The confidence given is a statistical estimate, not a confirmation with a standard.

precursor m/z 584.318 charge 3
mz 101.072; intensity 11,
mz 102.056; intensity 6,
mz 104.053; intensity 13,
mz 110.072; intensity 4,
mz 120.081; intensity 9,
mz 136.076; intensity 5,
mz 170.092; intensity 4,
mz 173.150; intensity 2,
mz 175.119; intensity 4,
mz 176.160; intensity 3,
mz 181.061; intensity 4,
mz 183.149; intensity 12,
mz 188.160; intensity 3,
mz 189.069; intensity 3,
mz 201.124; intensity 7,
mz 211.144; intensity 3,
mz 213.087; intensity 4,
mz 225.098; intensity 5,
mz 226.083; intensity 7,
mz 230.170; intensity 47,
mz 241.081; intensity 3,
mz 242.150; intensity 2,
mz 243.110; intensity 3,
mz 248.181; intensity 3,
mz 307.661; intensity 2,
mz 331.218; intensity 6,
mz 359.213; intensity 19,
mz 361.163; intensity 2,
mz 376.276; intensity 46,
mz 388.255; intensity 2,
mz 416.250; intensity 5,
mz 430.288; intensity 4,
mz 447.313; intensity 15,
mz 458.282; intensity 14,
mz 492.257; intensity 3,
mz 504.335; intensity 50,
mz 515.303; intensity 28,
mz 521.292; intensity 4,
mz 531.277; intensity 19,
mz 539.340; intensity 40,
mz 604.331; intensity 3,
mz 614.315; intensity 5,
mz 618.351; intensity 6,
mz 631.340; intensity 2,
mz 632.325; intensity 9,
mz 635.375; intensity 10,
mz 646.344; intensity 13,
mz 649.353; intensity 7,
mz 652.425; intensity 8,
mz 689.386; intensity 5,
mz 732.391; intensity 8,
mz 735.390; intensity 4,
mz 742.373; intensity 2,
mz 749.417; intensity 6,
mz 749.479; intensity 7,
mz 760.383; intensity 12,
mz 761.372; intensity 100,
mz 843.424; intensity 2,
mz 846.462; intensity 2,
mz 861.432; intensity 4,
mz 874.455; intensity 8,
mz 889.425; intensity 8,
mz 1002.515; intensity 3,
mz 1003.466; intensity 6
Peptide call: [+229.1629]-EVGMDLQNMGAK[+229.1629]
Match confidence: 0.90
Mods: a TMT 6/10/11-plex tag on the N-terminus and a TMT 6/10/11-plex tag on K12; Elemental formula: C68[13C]8H129N17[15N]2O23S2; Calculated monoisotopic mass: 1749.9159 Da; Bonds covered: 11 of 11; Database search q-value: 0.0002; Neutral mass: 1749.932 Da
Peak assignments:
761.372  b5+
504.335  y3+
230.170  intact tag
376.276  y1+
515.303  b3+
359.213  b1+
447.313  y2+
458.282  b2+
646.344  b4+
104.053  Imm-M
101.072  Imm-Q
635.375  y4+
874.455  b6+
732.391  y5-NH3+
618.351  y4-NH3+
331.218  a1+
749.417  y5+
102.056  Imm-E
430.288  a2+
1002.515  b7+
243.110  int(QN)
189.069  int(GM)
846.462  a6+
242.150  int(LQ)

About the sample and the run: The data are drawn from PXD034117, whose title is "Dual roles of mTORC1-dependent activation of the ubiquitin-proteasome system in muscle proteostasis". Organism(s): Mus musculus. Sample conditions: material: skeletal muscle. Proteins were cut into peptides with trypsin. The peptides were measured on Q Exactive HF.